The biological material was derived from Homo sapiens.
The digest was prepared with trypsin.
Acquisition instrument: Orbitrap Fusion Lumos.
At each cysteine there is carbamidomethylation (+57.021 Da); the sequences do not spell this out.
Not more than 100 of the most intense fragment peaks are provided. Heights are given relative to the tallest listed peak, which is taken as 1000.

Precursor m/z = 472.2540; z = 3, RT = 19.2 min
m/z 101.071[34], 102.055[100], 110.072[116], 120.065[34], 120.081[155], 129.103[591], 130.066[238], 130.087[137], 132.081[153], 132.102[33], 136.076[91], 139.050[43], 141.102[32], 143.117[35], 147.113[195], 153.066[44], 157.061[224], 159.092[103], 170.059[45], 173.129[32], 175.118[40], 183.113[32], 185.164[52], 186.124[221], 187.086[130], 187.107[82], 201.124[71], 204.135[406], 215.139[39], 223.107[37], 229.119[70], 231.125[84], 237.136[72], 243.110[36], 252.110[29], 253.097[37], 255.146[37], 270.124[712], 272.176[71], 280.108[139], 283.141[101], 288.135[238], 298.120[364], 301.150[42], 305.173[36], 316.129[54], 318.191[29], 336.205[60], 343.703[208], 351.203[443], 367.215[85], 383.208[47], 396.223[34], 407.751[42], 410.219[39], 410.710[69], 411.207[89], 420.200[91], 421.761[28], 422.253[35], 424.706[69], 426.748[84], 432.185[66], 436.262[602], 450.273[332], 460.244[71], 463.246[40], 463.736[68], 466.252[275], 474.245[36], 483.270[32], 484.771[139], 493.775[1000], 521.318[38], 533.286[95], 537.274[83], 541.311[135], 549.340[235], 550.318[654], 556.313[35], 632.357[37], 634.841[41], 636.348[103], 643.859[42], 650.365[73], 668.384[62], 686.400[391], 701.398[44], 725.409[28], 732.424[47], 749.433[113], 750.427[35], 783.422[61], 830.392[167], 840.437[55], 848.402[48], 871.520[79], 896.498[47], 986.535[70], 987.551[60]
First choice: EWLDGKHVVFGK
Reliability: confident, 99%
Mods: none | Explained intensity: 64% | Backbone bonds with an ion: 10 of 11 | Cleavage: one end was not made by the enzyme | Order not shown by the fragments: E1-W2
Annotation:
147.113  y1
204.135  y2
351.203  y3
450.273  y4
549.340  y5
686.400  y6
343.703  y6++
407.751  y7++
871.520  y8
436.262  y8++
986.535  y9
493.775  y9++
550.318  y10++
367.215  y10+++
316.129  b2
129.103  y1-H2O
130.087  y1-NH3
186.124  y2-H2O
187.107  y2-NH3
484.771  y9-H2O++
541.311  y10-H2O++
634.841  y11-NH3++
298.120  b2-H2O
411.207  b3-H2O
848.402  b7-H2O
424.706  b7-H2O++
474.245  b8-H2O++
102.055  a1
288.135  a2
466.252  precursor-H2O+++
201.124  int(LD-CO)
229.119  int(LD)
237.136  int(HV)
301.150  int(DGK)
336.205  int(HVV)
422.253  int(GKHV)
483.270  int(HVVF)
110.072  imm(H)
120.081  imm(F)
159.092  imm(W)